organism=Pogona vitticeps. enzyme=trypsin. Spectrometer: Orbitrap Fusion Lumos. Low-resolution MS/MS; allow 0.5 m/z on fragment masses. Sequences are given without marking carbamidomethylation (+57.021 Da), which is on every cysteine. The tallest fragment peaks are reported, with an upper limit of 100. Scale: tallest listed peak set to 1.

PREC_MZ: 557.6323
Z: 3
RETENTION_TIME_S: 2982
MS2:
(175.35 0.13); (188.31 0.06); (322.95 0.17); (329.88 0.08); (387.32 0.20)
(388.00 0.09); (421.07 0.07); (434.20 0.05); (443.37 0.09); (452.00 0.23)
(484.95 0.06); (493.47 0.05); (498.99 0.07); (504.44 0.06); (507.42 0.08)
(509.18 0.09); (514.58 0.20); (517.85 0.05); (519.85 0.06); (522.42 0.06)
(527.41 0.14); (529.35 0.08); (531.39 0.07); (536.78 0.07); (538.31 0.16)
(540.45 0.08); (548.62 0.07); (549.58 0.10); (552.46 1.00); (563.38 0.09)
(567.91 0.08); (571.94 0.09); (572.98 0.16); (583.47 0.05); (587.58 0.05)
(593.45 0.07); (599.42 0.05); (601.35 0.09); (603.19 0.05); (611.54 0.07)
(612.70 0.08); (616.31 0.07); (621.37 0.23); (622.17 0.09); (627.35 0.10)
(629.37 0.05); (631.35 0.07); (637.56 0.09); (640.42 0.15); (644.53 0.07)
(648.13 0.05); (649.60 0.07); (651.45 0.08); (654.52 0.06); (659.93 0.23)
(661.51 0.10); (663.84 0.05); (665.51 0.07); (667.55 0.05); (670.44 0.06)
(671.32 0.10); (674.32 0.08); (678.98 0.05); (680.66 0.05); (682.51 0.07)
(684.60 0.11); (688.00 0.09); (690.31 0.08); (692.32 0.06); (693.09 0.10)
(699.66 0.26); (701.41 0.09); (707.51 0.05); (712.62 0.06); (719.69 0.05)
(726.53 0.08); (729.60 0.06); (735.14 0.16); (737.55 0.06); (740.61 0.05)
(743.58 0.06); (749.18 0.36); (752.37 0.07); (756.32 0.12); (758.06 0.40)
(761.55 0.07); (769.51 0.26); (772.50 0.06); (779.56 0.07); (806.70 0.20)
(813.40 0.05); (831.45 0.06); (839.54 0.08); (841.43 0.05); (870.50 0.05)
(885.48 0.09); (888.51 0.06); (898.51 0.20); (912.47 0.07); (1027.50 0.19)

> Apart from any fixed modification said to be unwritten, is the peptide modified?
None to report.

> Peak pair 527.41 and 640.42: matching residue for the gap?
A difference of 113.01 is observed; it matches leucine or isoleucine (L/I), residue mass 113.08.

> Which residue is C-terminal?
That is arginine (R).

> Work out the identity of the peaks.
- y4, 531.39
- y5, 644.53
- y5^2, 322.95
- y6^2, 387.32
- y7^2, 452.00
- y9^2, 572.98
- y10^2, 637.56
- y11^2, 701.41
- y12^2, 758.06
- b4, 527.41
- b5, 640.42
- b6, 769.51
- b7, 898.51
- b8, 1027.50
- b8^2, 514.58
- b11^2, 684.60
- b12^2, 749.18
- y7-NH3, 885.48

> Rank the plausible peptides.
1. RIQELEEELARER | very strong